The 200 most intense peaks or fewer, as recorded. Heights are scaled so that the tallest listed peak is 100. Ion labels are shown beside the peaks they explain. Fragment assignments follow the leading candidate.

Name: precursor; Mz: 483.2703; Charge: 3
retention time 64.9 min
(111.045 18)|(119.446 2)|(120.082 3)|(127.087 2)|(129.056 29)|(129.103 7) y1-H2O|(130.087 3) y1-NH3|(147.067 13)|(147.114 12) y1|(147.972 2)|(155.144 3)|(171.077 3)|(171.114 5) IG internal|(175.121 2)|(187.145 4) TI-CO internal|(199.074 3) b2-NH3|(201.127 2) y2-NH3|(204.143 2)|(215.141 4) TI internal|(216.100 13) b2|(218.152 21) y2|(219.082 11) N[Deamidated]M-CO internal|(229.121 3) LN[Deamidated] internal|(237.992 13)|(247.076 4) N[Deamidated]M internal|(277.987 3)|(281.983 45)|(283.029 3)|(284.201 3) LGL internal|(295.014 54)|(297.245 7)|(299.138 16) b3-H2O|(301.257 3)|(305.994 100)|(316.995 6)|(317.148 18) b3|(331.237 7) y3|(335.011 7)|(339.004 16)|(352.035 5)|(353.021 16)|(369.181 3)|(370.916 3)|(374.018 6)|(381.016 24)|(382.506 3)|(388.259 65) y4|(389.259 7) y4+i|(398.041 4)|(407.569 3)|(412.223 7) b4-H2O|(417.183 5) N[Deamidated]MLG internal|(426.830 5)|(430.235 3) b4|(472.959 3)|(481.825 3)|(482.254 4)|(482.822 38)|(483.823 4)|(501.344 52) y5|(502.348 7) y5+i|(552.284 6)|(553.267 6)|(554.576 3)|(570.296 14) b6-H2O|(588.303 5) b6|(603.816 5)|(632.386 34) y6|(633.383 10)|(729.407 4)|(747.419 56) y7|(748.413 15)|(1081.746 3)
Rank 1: TNTIGTLN[Deamidated]MLGLAK (confidence 99%)
PTMs: deamidation on N8 | Chemical formula: C62H110N16O21S | Calculated monoisotopic mass: 1446.7752 Da | Intensity explained: 43% | Backbone bonds with an ion: 11 of 13 | Protein: UDP-glucuronic acid decarboxylase 1 (UXS1, Q8NBZ7) | Position in protein: 178-191 | Measured neutral mass: 1446.789 Da

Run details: The sample originates from Homo sapiens. Enzyme: trypsin. Precursors were fragmented using HCD.